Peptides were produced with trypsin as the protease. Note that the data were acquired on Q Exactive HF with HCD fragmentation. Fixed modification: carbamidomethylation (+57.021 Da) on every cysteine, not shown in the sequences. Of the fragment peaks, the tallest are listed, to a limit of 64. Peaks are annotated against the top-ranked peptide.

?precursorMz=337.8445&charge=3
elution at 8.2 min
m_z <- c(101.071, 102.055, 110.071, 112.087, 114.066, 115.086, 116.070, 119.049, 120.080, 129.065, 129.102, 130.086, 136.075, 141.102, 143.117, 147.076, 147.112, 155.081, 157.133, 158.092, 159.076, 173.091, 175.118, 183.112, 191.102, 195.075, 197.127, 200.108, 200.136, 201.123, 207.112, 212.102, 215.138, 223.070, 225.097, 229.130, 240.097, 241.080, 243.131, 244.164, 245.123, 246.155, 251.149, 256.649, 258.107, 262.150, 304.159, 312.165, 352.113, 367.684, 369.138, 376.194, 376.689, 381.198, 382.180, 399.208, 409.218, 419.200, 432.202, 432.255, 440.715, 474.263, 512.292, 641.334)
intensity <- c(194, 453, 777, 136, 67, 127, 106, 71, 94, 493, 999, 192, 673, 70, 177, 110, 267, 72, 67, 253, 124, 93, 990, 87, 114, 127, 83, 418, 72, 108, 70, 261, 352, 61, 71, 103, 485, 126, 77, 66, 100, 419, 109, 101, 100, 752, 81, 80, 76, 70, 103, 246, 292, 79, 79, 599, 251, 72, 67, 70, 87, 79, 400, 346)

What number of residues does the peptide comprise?
8 residues in total.

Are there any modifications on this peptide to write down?
Negative.

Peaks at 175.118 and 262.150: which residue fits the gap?
The gap amounts to 87.032; the matching residue is serine (S) at residue mass 87.032.

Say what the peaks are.
101.071 Q immonium, 102.055 E immonium, 110.071 H immonium, 112.087 R-NH3 immonium, 158.092 y(1)-NH3, 175.118 y(1), 191.102 y(3)-H2O^2, 200.108 y(3)^2, 215.138 a(2), 225.097 internal-HS, 240.097 internal-EQ-H2O, 243.131 b(2), 245.123 y(2)-NH3, 251.149 internal-LH, 256.649 y(4)^2, 258.107 internal-EQ, 262.150 y(2), 312.165 y(5)-H2O^2, 376.194 y(6)-H2O^2, 376.689 y(6)-NH3^2, 381.198 y(3)-H2O, 382.180 y(3)-NH3, 399.208 y(3), 440.715 y(7)-H2O^2, 512.292 y(4), 641.334 y(5)

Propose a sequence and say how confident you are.
1) LEQELHSR - 99%

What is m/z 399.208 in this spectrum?
m/z 399.208: y(3), the last 3 residues (HSR), charge 1+.

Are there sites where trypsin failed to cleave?
There are none.